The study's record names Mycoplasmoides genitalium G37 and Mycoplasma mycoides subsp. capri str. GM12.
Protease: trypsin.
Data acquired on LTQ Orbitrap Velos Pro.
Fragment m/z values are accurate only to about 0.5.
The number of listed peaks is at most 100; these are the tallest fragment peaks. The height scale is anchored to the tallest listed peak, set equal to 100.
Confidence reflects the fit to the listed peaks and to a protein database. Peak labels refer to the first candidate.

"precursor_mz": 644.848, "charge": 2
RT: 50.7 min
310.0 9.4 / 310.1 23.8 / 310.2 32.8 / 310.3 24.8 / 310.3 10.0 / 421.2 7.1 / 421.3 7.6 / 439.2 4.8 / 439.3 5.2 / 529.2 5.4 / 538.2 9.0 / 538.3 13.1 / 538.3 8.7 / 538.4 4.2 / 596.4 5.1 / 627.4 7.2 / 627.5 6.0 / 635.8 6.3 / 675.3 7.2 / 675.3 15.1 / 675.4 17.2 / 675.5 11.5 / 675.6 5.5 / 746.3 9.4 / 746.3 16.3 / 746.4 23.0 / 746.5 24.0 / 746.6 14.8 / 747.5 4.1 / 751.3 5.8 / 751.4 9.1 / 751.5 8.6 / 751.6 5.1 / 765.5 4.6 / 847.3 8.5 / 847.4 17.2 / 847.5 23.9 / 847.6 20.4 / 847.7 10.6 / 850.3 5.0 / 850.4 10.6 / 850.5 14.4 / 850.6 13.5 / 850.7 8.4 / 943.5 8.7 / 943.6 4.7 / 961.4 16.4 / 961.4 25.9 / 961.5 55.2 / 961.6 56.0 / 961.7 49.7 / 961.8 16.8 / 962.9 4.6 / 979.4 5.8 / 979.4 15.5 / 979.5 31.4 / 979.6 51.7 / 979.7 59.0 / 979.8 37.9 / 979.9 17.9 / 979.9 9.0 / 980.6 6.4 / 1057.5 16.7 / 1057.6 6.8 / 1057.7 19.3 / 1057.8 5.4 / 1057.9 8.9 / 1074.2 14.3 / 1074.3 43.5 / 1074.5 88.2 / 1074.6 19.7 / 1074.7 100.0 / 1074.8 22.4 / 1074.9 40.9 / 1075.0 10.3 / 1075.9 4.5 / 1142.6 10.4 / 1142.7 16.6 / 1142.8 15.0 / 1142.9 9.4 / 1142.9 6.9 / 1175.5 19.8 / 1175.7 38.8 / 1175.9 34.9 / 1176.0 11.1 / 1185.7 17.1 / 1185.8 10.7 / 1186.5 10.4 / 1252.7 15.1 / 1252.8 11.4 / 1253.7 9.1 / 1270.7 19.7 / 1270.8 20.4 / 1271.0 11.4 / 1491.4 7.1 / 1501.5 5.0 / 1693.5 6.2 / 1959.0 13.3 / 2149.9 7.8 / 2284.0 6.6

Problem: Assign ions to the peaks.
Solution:
310.2: y2
439.3: y3
538.3: y4
675.4: y5
746.5: y6
847.5: y7
961.6: y8
1074.7: y9
1175.7: y10
751.4: b7
850.5: b8
979.7: b9
1142.7: b10
421.3: y3-H2O
943.5: y8-H2O
1057.7: y9-NH3
596.4: b6-H2O

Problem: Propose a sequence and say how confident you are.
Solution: ITINTAHVEYK
ID confidence: firm

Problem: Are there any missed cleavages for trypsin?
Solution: No site was missed.

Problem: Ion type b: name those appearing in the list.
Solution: b7, b8, b9 and b10.

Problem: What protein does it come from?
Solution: Elongation factor Tu (tuf, Q6MU81, Mycoplasma mycoides), residues 61 to 71.

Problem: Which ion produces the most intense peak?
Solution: The identity of the m/z 1074.7 peak is y9: the last 9 residues (INTAHVEYK), charge 1+.